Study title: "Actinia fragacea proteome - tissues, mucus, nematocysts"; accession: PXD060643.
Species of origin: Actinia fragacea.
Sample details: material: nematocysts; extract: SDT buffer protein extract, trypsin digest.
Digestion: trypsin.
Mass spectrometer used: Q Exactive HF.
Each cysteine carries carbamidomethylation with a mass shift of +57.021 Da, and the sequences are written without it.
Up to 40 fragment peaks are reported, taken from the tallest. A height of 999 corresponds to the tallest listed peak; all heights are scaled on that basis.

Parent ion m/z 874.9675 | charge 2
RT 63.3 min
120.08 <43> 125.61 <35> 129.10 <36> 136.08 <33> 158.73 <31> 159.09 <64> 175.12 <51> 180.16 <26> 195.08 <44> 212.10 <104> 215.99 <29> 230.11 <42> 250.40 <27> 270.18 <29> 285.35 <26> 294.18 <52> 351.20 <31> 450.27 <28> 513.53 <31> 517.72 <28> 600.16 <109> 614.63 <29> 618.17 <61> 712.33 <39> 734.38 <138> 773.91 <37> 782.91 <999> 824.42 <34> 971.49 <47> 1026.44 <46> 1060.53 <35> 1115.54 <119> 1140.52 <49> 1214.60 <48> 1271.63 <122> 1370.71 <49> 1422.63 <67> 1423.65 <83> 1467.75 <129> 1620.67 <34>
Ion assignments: 175.12 (y1) | 824.42 (y7) | 971.49 (y8) | 1115.54 (y10) | 1214.60 (y11) | 1271.63 (y12) | 1370.71 (y13) | 1467.75 (y14) | 734.38 (y14++) | 782.91 (y15++) | 773.91 (y15-H2O++) | 212.10 (int(TQ-H2O)) | 230.11 (int(TQ)) | 294.18 (int(PPV)) | 351.20 (int(PPVG)) | 450.27 (int(PPVGV)) | 120.08 (imm F) | 136.08 (imm Y)
Proposed peptides: {"ALPPVGVGSFYGVTQTR": "confident"}
PTMs: none | Chemical formula: C80H125N21O23 | Calculated monoisotopic mass: 1747.9257 Da | Precursor mass error: -3.0 ppm | Share of listed intensity explained: 69% | Bonds covered: 9 of 16 | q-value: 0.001 | Neutral mass: 1747.920 Da